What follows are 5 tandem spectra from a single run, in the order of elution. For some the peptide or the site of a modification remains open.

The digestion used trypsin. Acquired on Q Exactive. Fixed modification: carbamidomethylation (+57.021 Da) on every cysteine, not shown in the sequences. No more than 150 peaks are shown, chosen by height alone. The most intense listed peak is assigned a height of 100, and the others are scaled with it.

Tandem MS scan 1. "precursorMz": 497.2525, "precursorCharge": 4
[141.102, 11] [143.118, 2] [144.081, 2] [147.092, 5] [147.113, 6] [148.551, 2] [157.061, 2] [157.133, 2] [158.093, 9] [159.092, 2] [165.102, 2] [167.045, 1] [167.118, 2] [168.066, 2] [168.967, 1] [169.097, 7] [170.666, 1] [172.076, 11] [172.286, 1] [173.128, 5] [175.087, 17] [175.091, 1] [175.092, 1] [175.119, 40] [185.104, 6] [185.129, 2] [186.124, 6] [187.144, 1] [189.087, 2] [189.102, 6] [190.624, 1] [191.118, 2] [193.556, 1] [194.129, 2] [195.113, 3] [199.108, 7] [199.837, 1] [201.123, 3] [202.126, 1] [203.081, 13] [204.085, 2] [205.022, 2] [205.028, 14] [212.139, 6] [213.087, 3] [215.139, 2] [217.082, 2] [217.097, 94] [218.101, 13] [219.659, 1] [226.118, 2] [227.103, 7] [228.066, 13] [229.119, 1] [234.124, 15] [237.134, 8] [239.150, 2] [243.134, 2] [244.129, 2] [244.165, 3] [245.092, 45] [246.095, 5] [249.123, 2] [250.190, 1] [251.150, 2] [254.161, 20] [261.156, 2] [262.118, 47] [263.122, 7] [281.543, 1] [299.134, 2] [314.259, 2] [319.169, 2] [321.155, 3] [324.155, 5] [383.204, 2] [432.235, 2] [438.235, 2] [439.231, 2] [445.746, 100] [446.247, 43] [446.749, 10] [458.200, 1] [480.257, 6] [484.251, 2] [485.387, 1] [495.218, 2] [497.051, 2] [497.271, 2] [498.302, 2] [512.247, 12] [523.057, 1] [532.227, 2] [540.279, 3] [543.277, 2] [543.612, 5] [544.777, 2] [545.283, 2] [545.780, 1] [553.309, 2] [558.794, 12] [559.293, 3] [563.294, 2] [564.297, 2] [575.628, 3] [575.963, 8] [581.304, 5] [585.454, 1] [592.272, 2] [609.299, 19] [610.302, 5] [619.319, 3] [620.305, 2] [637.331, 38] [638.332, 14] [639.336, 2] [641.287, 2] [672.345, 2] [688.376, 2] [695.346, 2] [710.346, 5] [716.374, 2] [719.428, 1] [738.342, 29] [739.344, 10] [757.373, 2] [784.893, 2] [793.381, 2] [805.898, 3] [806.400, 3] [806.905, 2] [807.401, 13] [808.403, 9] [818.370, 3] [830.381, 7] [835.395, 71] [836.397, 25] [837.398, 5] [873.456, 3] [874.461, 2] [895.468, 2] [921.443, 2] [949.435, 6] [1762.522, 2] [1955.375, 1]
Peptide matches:
#1 FNPPEREPEPRPTTYR, 98%
Mods: none; Elemental formula: C88H132N26O27; Calculated monoisotopic mass: 1984.9755 Da; Backbone bonds with an ion: 8 of 15; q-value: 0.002
Assigned peaks: 158.093 y1-NH3; 175.119 y1; 234.124 a2; 245.092 b2-NH3; 246.095 b2-NH3 iso1; 262.118 b2; 263.122 b2 iso1; 319.169 y5++; 321.155 y2-NH3; 324.155 int PPE; 383.204 int PER; 439.231 y3; 445.746 y7++; 446.247 y7++ iso1; 446.749 y7++ iso2; 480.257 int PPER; 512.247 int PERE; 540.279 y4; 543.277 y13+++; 553.309 int PRPTT; 558.794 y9++; 559.293 y9++ iso1; 575.628 y14+++; 609.299 int PPERE; 610.302 int PPERE iso1; 619.319 y5-H2O; 620.305 y5-NH3; 637.331 y5; 638.332 y5 iso1; 639.336 y5 iso2; 716.374 int PRPTTY; 738.342 int PEREPE; 739.344 int PEREPE iso1; 757.373 y12-NH3++; 805.898 y13-NH3++; 806.400 y13-NH3++ iso1; 806.905 y13-NH3++ iso2; 873.456 y7-NH3; 874.461 y7-NH3 iso1

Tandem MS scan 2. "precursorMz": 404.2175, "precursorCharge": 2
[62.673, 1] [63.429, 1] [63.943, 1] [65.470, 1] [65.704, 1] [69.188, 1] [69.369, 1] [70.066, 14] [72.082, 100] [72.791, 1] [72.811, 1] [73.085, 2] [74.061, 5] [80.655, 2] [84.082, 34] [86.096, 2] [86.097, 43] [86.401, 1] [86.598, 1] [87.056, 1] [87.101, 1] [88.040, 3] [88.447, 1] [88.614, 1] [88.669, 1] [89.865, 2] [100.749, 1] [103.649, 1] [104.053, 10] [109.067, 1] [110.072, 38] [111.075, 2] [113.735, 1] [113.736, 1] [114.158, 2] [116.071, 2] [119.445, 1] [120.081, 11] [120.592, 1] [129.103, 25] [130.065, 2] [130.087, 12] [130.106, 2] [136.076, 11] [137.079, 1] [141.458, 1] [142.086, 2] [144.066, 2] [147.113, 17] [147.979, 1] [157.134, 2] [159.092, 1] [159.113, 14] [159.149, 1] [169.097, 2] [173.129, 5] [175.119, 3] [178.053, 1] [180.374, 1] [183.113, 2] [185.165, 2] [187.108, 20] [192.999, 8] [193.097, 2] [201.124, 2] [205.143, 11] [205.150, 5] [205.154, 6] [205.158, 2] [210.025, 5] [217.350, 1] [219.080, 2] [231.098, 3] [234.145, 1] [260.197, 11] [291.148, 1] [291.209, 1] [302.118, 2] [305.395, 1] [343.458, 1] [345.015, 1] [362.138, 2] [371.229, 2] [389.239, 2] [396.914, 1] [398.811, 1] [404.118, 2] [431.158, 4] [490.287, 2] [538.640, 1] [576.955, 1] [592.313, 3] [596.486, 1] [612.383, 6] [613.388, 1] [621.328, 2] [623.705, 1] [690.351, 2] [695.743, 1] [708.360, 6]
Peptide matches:
#1 VSMTELK, 95%
Mods: none; Elemental formula: C34H62N8O12S; Calculated monoisotopic mass: 806.4208 Da; Backbone bonds with an ion: 6 of 6; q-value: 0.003
Assigned peaks: 72.082 Imm-V; 73.085 Imm-V iso1; 74.061 Imm-T; 84.082 Imm-K-NH3; 86.096 Imm-L/I; 104.053 Imm-M; 129.103 y1-H2O; 130.087 y1-NH3; 130.106 y1-H2O iso1; 147.113 y1; 159.113 a2; 169.097 b2-H2O; 187.108 b2; 260.197 y2; 362.138 int MTE; 371.229 y3-H2O; 389.239 y3; 490.287 y4; 621.328 y5; 690.351 y6-H2O; 708.360 y6

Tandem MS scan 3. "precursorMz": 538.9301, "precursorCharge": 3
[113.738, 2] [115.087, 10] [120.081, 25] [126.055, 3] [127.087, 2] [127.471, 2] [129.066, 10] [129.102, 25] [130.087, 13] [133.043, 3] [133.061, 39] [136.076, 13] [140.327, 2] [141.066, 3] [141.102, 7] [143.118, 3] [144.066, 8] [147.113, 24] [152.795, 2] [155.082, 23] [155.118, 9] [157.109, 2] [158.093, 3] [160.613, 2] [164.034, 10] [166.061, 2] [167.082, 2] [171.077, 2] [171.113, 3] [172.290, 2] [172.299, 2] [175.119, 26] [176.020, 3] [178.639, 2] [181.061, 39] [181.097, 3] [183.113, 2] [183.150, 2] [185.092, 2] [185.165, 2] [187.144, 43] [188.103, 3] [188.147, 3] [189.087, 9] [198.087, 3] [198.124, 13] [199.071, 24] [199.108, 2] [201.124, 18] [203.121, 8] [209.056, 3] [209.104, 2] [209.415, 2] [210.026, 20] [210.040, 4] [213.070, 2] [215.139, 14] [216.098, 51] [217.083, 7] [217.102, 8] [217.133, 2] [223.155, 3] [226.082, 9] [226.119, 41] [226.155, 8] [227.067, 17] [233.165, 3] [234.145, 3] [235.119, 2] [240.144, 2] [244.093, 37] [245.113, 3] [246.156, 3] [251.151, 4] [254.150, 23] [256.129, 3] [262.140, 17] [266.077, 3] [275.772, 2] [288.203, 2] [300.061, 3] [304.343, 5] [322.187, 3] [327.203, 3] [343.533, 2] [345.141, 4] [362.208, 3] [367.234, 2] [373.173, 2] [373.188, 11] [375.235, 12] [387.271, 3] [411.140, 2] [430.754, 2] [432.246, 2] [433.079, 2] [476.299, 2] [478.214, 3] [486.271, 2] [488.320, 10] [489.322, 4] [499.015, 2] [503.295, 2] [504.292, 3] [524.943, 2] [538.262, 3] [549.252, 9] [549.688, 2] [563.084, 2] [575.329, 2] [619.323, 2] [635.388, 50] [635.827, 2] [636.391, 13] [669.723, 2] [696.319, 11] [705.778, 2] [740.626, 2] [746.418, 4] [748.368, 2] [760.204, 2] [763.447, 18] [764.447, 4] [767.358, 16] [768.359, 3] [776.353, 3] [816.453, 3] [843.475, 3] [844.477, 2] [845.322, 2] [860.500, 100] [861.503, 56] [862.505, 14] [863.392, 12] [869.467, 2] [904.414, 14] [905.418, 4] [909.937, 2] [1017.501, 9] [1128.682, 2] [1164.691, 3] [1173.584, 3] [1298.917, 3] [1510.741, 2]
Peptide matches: unknown

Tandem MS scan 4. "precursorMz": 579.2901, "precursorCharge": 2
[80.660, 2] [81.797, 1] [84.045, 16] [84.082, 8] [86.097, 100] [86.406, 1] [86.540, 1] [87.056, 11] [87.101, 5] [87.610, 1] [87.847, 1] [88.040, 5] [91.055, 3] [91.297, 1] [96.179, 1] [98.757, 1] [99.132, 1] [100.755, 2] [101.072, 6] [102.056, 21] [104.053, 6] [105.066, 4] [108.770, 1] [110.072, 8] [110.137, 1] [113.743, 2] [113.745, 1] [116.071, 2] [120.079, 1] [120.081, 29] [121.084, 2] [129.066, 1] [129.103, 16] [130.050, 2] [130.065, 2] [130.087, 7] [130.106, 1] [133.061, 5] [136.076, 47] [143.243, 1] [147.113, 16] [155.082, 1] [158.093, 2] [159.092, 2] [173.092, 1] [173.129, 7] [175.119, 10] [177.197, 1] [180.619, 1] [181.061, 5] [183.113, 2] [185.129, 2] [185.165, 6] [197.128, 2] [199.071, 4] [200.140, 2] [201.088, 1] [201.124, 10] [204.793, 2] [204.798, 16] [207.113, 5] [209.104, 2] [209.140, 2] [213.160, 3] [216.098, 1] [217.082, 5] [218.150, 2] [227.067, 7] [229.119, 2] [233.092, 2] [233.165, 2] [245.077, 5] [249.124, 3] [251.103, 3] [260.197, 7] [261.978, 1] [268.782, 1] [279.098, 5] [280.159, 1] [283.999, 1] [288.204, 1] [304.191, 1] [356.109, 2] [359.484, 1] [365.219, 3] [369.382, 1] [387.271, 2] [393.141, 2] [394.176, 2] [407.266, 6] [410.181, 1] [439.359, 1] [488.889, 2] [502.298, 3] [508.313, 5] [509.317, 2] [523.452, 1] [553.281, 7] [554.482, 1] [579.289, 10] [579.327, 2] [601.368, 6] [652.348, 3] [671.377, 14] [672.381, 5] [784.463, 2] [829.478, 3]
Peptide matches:
#1 EDEIYTFLK, 98%
Mods: none; Elemental formula: C54H80N10O18; Calculated monoisotopic mass: 1156.5652 Da; Backbone bonds with an ion: 7 of 8; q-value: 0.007
Assigned peaks: 84.045 Imm-E-H2O; 84.082 Imm-K-NH3; 86.097 Imm-L/I; 88.040 Imm-D; 102.056 a1; 120.081 Imm-F; 121.084 Imm-F iso1; 129.103 y1-H2O; 130.087 y1-NH3; 136.076 Imm-Y; 147.113 y1; 217.082 a2; 227.067 b2-H2O; 245.077 b2; 249.124 int TF; 260.197 y2; 356.109 b3-H2O; 407.266 y3; 508.313 y4; 509.317 y4 iso1; 579.289 parent++; 671.377 y5; 672.381 y5 iso1; 784.463 y6

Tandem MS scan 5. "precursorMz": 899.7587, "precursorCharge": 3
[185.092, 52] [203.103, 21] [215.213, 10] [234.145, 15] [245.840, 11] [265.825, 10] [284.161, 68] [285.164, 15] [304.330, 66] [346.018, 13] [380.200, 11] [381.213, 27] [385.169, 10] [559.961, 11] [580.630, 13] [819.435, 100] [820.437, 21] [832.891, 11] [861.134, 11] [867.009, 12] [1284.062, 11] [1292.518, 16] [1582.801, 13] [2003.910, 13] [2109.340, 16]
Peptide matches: unassigned